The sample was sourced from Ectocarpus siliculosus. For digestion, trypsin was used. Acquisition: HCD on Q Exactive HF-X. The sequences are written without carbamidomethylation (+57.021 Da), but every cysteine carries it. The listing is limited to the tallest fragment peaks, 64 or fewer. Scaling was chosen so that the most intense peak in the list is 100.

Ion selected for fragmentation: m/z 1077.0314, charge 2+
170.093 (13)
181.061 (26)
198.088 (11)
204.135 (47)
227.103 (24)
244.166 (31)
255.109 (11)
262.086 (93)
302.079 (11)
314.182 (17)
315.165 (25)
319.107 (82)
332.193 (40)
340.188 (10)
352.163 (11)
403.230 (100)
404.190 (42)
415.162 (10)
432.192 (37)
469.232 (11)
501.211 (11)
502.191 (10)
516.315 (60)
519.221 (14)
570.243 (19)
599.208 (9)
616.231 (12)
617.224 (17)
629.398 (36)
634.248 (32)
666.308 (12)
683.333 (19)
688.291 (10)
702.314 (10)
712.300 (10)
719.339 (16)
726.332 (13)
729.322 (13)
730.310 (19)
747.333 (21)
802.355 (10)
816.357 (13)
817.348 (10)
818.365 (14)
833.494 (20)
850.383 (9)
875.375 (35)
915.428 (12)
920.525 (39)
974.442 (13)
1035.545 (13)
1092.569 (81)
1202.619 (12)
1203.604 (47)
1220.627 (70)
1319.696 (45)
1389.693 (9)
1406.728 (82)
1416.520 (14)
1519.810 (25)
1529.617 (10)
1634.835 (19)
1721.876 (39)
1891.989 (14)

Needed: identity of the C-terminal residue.
Lysine, symbol K.

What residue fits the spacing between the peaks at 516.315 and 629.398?
Gap: 113.083 | Match: leucine or isoleucine (L/I) | Residue mass: 113.084

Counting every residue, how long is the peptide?
21 residues long.

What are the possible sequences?
NM(ox)GLSDLSVQGDSGFLLAQGK
Confidence: high, 99%

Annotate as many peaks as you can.
  198.09 b2-CH4SO
  204.14 y2
  255.11 b3-CH4SO
  262.09 b2
  302.08 b3-NH3
  314.18 y3-H2O
  315.17 y3-NH3
  319.11 b3
  332.19 y3
  403.23 y4
  415.16 b4-NH3
  432.19 b4
  501.21 b5-H2O
  516.32 y5
  519.22 b5
  617.22 b6-NH3
  629.40 y6
  634.25 b6
  683.33 b7-CH4SO
  719.34 a7
  729.32 b7-H2O
  730.31 b7-NH3
  747.33 b7
  816.36 b8-H2O
  833.49 y8
  915.43 b9-H2O
  920.53 y9
  1035.55 y10
  1092.57 y11
  1202.62 y12-H2O
  1203.60 y12-NH3
  1220.63 y12
  1319.70 y13
  1389.69 y14-NH3
  1406.73 y14
  1519.81 y15
  1634.84 y16
  1721.88 y17
  1891.99 y19

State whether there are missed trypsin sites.
Missed cleavages: none.